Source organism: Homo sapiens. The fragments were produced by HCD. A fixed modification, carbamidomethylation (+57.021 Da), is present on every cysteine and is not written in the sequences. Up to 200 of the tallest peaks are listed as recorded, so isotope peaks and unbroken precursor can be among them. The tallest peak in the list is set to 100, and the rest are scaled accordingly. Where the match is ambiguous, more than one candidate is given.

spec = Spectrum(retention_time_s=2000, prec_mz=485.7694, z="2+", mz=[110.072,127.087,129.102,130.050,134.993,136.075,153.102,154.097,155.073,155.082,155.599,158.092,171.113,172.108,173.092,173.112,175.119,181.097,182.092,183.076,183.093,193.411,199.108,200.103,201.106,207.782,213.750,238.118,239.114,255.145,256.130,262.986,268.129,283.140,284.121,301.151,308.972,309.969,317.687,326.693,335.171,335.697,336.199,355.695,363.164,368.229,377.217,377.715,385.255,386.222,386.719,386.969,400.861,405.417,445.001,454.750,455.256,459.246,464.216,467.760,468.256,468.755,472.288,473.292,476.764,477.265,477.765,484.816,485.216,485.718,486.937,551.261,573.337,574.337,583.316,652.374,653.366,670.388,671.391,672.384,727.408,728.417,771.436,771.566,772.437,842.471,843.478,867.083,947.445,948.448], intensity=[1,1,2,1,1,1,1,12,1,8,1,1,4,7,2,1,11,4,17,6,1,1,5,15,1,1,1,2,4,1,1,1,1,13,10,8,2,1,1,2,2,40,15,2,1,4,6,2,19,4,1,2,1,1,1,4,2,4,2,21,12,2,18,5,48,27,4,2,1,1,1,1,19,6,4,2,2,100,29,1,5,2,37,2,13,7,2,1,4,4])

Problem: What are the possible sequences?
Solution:
  QATPTSPIR, probability 99%

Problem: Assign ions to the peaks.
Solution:
- AT-18 internal, 155.082
- y1-17, 158.092
- TP-28 internal, 171.113
- a2, 172.108
- AT internal, 173.092
- a2+i, 173.112
- y1, 175.119
- TP-18 internal, 181.097
- b2-18, 182.092
- b2-17, 183.076
- TP internal, 199.108
- b2, 200.103
- b2+i, 201.106
- b3-18, 283.140
- b3-17, 284.121
- b3, 301.151
- y6-18^2, 326.693
- y6^2, 335.697
- y6^2+i, 336.199
- y3-17, 368.229
- y7-18^2, 377.217
- y7-18^2+i, 377.715
- y3, 385.255
- y7^2, 386.222
- y7^2+i, 386.719
- y4, 472.288
- y4+i, 473.292
- precursor-18^2, 476.764
- precursor-18^2+i, 477.265
- precursor-18^2+2i, 477.765
- y5, 573.337
- y5+i, 574.337
- y6-18, 652.374
- y6-17, 653.366
- y6, 670.388
- y6+i, 671.391
- y7, 771.436
- y7+i, 772.437
- y8, 842.471
- y8+i, 843.478

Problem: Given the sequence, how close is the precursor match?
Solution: Theory gives m/z 485.7694; the error is then -0.1 ppm.

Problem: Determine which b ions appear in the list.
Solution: b2 and b3.

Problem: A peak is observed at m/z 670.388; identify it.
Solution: Peak at m/z 670.388, assigned y6: the last 6 residues (PTSPIR), charge 1+.

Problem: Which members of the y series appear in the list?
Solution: y1, y3, y4, y5, y6, y7 and y8.